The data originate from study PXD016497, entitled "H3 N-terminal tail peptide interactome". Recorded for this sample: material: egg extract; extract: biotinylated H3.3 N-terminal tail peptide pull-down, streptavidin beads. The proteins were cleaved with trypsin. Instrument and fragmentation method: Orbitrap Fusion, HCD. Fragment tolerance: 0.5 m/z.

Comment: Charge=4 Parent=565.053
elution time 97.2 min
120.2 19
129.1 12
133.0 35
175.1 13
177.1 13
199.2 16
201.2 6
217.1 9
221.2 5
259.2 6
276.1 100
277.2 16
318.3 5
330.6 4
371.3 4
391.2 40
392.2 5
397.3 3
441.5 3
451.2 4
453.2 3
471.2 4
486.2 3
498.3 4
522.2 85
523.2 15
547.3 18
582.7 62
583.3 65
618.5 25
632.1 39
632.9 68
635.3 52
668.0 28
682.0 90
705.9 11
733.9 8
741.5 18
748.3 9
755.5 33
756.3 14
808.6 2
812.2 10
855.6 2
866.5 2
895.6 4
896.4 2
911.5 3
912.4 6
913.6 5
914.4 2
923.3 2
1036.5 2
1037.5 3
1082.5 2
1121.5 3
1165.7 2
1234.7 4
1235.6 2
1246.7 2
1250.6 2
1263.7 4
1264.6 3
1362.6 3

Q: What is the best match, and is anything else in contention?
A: KLEDLIAEHDVVFLLMDTR 99%

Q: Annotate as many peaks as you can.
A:
276.1: y2
682.0: b12 2+
522.2: y4
582.7: b10 2+
635.3: y5
391.2: y3
632.1: b11 2+
755.5: b13 2+
120.2: Imm-F
547.3: y9 2+
523.2: y4 iso1
177.1: b3-H2O 2+
175.1: y1
812.2: b14 2+
748.3: y6
912.4: b8
259.2: y2-NH3
318.3: y5 2+
1263.7: b11
371.3: b3
1362.6: b12
486.2: b4
1264.6: b11 iso1

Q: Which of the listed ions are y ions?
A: y1, y2, y3, y4, y5, y6 and y9.

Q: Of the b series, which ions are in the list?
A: b3, b4, b8, b10, b11, b12, b13 and b14.

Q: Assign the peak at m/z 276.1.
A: The identity of the m/z 276.1 peak is y2: the last 2 residues (TR), charge 1+.